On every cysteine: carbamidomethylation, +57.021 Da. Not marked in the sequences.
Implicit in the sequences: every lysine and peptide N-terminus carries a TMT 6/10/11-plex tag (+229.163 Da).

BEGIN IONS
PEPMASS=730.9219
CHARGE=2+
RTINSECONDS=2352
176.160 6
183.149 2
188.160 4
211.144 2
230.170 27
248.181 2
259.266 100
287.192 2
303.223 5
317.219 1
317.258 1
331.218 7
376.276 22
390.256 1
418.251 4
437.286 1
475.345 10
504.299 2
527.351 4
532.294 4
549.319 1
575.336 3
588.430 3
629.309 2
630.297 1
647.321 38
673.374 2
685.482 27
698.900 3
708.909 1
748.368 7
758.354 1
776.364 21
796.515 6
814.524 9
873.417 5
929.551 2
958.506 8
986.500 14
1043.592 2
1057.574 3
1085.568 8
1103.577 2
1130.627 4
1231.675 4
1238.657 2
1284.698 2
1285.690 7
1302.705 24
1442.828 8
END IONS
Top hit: TSNDEPLVK, near certain, 99%
Modified residues: only the fixed ones
Precursor mass error: +0.3 ppm
Share of listed intensity explained: 58%
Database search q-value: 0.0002
Taxon: Bacillus subtilis
Measured neutral mass: 1459.829 Da
Order not shown by the fragments: none
Peak labels:
ion	m/z
b4+	647.321
whole tag	230.170
y4+	685.482
y1+	376.276
b5+	776.364
b7+	986.500
y2+	475.345
y5+	814.524
b8+	1085.568
a7+	958.506
a5+	748.368
b1+	331.218
y5-H2O+	796.515
b6+	873.417
a1+	303.223
y8+	1130.627
b3+	532.294
b2+	418.251
y3+	588.430
a8+	1057.574
y6+	929.551
int PL	211.144
y7+	1043.592
a3+	504.299
int PL-CO	183.149
b4-H2O+	629.309
a2+	390.256
b5-H2O+	758.354
b4-NH3+	630.297

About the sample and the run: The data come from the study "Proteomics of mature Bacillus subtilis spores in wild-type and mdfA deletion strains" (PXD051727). The material is from Bacillus subtilis PY79. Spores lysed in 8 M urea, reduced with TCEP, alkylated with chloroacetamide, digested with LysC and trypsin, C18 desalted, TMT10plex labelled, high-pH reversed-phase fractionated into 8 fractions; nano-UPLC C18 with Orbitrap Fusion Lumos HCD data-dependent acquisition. The sample: strain: PY79; material: mature spores; extract: high pH reversed-phase peptide fraction; fraction: 2. Digestion of the proteins employed trypsin.